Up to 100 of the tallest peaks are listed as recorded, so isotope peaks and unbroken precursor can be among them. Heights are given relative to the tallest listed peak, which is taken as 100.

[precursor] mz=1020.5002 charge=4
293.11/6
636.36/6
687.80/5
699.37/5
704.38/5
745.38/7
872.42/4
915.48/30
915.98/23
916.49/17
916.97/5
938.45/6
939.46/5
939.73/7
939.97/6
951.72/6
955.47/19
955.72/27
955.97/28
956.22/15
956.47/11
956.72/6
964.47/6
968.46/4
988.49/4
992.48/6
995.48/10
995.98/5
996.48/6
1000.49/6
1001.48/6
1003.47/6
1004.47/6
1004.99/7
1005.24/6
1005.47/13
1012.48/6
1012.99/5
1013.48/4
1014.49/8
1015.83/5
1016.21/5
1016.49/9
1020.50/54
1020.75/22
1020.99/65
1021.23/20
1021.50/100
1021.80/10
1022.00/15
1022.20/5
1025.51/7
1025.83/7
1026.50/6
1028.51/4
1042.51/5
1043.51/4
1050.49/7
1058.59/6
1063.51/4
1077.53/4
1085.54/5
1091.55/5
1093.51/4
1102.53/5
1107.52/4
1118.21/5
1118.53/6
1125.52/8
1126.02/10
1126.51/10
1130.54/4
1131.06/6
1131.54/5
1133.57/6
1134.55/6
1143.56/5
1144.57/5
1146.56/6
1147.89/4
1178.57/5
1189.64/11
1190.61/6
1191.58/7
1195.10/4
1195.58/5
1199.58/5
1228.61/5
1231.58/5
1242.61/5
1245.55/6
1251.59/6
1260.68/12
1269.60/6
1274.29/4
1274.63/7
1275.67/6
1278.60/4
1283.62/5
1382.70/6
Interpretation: MEPENKYLPELM(+15.99)AEKDSLDPSFTHAMQLLSVEIEK
ID confidence: good
Modifications: oxidation on M12
Chemical formula: C179H284N42O60S3
Mass error: +2.3 ppm
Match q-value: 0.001
Measured neutral mass: 4077.972 Da
Residues the ladder does not order: M1-L8, L11-D19, P20-T23, S30-K35
Annotated peaks:
699.37 → y12²⁺
704.38 → y6
745.38 → int PENKYL
915.48 → y16²⁺
915.98 → y16²⁺ iso1
964.47 → y17-NH3²⁺
1005.47 → b8
1020.50 → p⁴⁺
1020.75 → p⁴⁺ iso1
1025.51 → y27³⁺
1050.49 → b27³⁺
1058.59 → y9
1102.53 → b9
1125.52 → b19²⁺
1126.02 → b19²⁺ iso1
1189.64 → y10
1231.58 → b10
1260.68 → y11

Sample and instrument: Sample from Mus musculus. Sample conditions: strain: NRAS-mutated mouse melanoma cells; material: cultured melanoma cells; medium: HAM F-12 with 10% fetal bovine serum; extract: anti-ARAF immunoprecipitation, on-bead tryptic digest. Enzymatic digestion was performed using trypsin. Instrument: Q Exactive HF-X, HCD.